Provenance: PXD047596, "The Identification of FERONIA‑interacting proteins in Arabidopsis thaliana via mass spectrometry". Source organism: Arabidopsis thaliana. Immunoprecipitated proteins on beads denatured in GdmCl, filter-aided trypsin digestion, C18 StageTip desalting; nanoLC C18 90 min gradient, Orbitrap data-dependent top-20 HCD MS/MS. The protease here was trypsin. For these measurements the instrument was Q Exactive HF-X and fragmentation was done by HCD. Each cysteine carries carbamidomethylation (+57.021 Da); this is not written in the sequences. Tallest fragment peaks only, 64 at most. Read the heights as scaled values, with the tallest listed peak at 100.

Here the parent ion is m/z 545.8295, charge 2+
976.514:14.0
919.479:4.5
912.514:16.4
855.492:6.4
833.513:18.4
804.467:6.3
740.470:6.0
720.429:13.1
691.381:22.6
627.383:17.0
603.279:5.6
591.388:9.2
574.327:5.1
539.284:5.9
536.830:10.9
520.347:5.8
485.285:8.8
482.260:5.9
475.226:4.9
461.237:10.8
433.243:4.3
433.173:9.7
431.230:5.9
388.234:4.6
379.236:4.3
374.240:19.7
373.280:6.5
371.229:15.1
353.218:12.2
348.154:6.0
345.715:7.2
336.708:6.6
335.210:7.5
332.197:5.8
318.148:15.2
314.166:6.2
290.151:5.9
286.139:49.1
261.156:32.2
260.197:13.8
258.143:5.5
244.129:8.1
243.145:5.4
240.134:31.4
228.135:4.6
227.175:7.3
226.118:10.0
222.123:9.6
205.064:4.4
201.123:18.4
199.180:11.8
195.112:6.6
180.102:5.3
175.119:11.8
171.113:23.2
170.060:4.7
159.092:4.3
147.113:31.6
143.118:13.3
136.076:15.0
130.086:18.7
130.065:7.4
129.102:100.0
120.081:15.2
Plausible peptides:
1) EKLEAFLLK | 99%
Chemical formula: C52H87N11O14
Precursor mass error: +1.0 ppm
Backbone bonds with an ion: 7 of 8
Precursor neutral mass: 1089.644 Da
Annotation: imm. F 120.081, y1-H2O 129.102, y1-NH3 130.086, y1 147.113, b2-H2O 240.134, b2 258.143, y2 260.197, int(AFL) 332.197, int(EAF) 348.154, b3-H2O 353.218, b3 371.229, y3 373.280, int(LEAF) 461.237, b4-H2O 482.260, y4 520.347, y5 591.388, y6 720.429, y7 833.513
Likely also present: LGDIM[+15.9949]GLLNK [z=2] - b2 171.113, y2 261.156, b3 286.139, y3 374.240, b6 603.279, y6 691.381, y7 804.467, y9 976.514